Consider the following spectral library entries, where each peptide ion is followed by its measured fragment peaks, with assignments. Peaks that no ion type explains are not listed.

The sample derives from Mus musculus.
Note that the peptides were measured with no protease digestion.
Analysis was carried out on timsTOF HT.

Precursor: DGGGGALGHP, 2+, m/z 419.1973
253.130 ... 13 [y2]
308.169 ... 22 [int LGH]
310.149 ... 54 [y3]
326.113 ... 16 [b5-H2O]
410.189 ... 12 [p-H2O++]
423.235 ... 79 [y4]
494.267 ... 88 [y5]
551.288 ... 18 [y6]
608.315 ... 73 [y7]
665.336 ... 100 [y8]
Chance of being right: 99%

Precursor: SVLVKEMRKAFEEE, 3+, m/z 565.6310
259.094 ... 4 [y2-H2O]
300.189 ... 5 [b3]
399.266 ... 4 [b4]
503.600 ... 22 [y12+++]
520.244 ... 8 [y8++]
562.836 ... 4 [b10-H2O++]
638.397 ... 5 [b6-H2O]
645.379 ... 8 [b11++]
648.818 ... 41 [y10++]
656.397 ... 8 [b6]
698.354 ... 37 [y11++]
698.851 ... 42 [y11++ isotope]
700.886 ... 5 [b12-H2O++]
709.898 ... 39 [b12++]
745.884 ... 5 [y12-H2O++]
746.378 ... 6 [y12-NH3++]
754.895 ... 63 [y12++]
755.393 ... 100 [y12++ isotope]
765.409 ... 4 [b13-H2O++]
774.415 ... 24 [b13++]
Chance of being right: 99%

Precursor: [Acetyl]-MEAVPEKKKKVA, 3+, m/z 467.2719
257.197 ... 3 [int KK]
300.154 ... 2 [int EAV]
303.099 ... 7 [b2]
351.253 ... 3 [y6++]
374.141 ... 4 [b3]
385.291 ... 2 [int KKK]
406.769 ... 3 [y7-H2O++]
445.311 ... 2 [y4]
455.297 ... 3 [y8-H2O++]
464.304 ... 100 [y8++]
483.295 ... 5 [int PEKK]
504.834 ... 5 [y9-H2O++]
513.390 ... 3 [int KKKK]
513.838 ... 23 [y9++]
549.357 ... 25 [y10++]
573.411 ... 2 [y5]
604.872 ... 22 [y11-H2O++]
613.877 ... 62 [y11++]
701.500 ... 6 [y6]
739.482 ... 10 [int PEKKKK]
830.547 ... 4 [y7]
927.600 ... 20 [y8]
Chance of being right: 99%

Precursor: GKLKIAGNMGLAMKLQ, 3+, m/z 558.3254
260.141 ... 6 [int MK]
260.156 ... 5 [y2]
299.206 ... 4 [b3]
383.231 ... 5 [b8-NH3++]
388.255 ... 15 [y3]
391.753 ... 5 [b8++]
444.263 ... 33 [int LAMK]
457.271 ... 4 [b9++]
477.268 ... 4 [b10-NH3++]
485.781 ... 11 [b10++]
486.280 ... 13 [b10++ isotope]
519.297 ... 54 [y4]
522.377 ... 4 [b5-H2O]
542.321 ... 5 [b11++]
590.334 ... 100 [y5]
611.425 ... 7 [b6]
643.357 ... 4 [b13++]
668.447 ... 9 [b7]
703.419 ... 22 [y6]
744.423 ... 5 [y14++]
744.926 ... 6 [y14++ isotope]
760.440 ... 49 [y7]
763.950 ... 4 [b15++]
765.464 ... 12 [b8-NH3]
782.489 ... 41 [b8]
913.531 ... 7 [b9]
953.514 ... 4 [b10-NH3]
970.549 ... 21 [b10]
Chance of being right: 99%